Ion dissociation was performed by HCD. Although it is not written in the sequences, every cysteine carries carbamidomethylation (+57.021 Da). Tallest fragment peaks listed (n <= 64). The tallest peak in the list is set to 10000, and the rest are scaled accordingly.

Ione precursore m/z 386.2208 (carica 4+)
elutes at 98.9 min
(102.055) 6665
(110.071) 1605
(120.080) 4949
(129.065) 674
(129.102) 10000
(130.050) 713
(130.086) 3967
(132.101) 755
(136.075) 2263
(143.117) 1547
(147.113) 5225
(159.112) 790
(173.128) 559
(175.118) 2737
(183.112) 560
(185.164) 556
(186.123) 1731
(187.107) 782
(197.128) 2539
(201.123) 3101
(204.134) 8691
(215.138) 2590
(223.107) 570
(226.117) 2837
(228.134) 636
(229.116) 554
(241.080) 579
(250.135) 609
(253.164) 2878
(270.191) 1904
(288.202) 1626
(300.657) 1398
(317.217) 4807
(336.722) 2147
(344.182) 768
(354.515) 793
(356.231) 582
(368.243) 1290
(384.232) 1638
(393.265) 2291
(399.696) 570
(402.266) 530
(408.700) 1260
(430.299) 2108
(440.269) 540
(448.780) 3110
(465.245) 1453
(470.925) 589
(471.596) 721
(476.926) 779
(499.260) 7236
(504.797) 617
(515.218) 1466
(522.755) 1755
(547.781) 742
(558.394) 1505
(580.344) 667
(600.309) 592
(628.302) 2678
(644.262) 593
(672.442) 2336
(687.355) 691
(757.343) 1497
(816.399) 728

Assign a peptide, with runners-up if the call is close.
{"IRNDEELNKLLGK": 0.99}

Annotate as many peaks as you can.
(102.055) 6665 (Imm-E)
(110.071) 1605 (unassigned)
(120.080) 4949 (unassigned)
(129.065) 674 (unassigned)
(129.102) 10000 (y1-H2O)
(130.050) 713 (unassigned)
(130.086) 3967 (y1-NH3)
(132.101) 755 (unassigned)
(136.075) 2263 (unassigned)
(143.117) 1547 (unassigned)
(147.113) 5225 (y1)
(159.112) 790 (y3 2+)
(173.128) 559 (unassigned)
(175.118) 2737 (unassigned)
(183.112) 560 (unassigned)
(185.164) 556 (unassigned)
(186.123) 1731 (y2-H2O)
(187.107) 782 (y2-NH3)
(197.128) 2539 (unassigned)
(201.123) 3101 (unassigned)
(204.134) 8691 (y2)
(215.138) 2590 (unassigned)
(223.107) 570 (unassigned)
(226.117) 2837 (unassigned)
(228.134) 636 (internal LN)
(229.116) 554 (unassigned)
(241.080) 579 (unassigned)
(250.135) 609 (b4 2+)
(253.164) 2878 (b2-NH3)
(270.191) 1904 (b2)
(288.202) 1626 (unassigned)
(300.657) 1398 (unassigned)
(317.217) 4807 (y3)
(336.722) 2147 (y6 2+)
(344.182) 768 (unassigned)
(354.515) 793 (unassigned)
(356.231) 582 (unassigned)
(368.243) 1290 (unassigned)
(384.232) 1638 (b3)
(393.265) 2291 (y7 2+)
(399.696) 570 (unassigned)
(402.266) 530 (unassigned)
(408.700) 1260 (unassigned)
(430.299) 2108 (y4)
(440.269) 540 (unassigned)
(448.780) 3110 (y8-H2O 2+)
(465.245) 1453 (unassigned)
(470.925) 589 (unassigned)
(471.596) 721 (unassigned)
(476.926) 779 (y12 3+)
(499.260) 7236 (b4)
(504.797) 617 (unassigned)
(515.218) 1466 (internal RNDE)
(522.755) 1755 (unassigned)
(547.781) 742 (b9-H2O 2+)
(558.394) 1505 (y5)
(580.344) 667 (unassigned)
(600.309) 592 (a5)
(628.302) 2678 (b5)
(644.262) 593 (unassigned)
(672.442) 2336 (y6)
(687.355) 691 (unassigned)
(757.343) 1497 (b6)
(816.399) 728 (unassigned)

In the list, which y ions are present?
y1, y2, y3, y4, y5, y6, y7 and y12.

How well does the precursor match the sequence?
A theoretical m/z of 386.2216 puts the error at -2.1 ppm.